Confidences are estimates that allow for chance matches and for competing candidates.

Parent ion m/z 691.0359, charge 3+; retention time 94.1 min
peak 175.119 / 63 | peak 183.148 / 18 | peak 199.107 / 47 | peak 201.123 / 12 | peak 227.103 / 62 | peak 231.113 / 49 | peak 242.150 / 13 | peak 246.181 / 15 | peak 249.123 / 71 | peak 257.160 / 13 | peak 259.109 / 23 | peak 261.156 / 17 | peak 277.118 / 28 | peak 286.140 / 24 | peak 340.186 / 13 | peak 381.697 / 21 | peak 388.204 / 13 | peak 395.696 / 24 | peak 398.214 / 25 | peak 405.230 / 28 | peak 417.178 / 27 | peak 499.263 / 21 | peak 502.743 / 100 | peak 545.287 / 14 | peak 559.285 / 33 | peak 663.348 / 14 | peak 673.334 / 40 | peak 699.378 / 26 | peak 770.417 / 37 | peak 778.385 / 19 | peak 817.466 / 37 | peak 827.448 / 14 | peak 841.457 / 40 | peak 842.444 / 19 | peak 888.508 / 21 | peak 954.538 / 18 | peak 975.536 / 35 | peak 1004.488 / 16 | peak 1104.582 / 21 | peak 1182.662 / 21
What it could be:
  PELQQGHVDLLAASLTHNK, 99%
Modifications: none
Molecular formula: C90H147N27O29
Calculated mass: 2070.0858 Da
Mass error: +0.0 ppm
Backbone bonds with an ion: 11 of 18
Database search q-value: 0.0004
Protein: Amino-acid-binding periplasmic abc transporter protein (Rmet_0690, Q1LQK0)
Location: 94-112
Observed mass: 2070.086 Da
Peptide ends: one end was not made by the enzyme
Identified fragments: 199.107 = a2, 201.123 = int SL, 227.103 = b2, 242.150 = int LQ, 261.156 = y2, 340.186 = b3, 395.696 = b7²⁺, 398.214 = y3, 499.263 = y4, 502.743 = b9²⁺, 559.285 = b10²⁺, 699.378 = y6, 770.417 = y7, 841.457 = y8, 954.538 = y9, 1004.488 = b9

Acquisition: organism=Cupriavidus metallidurans CH34. Experimental condition: medium: Tris-buffered mineral salt medium with sodium gluconate. Digestion protease: trypsin. MS2 spectra: HCD, acquired on Orbitrap Exploris 480.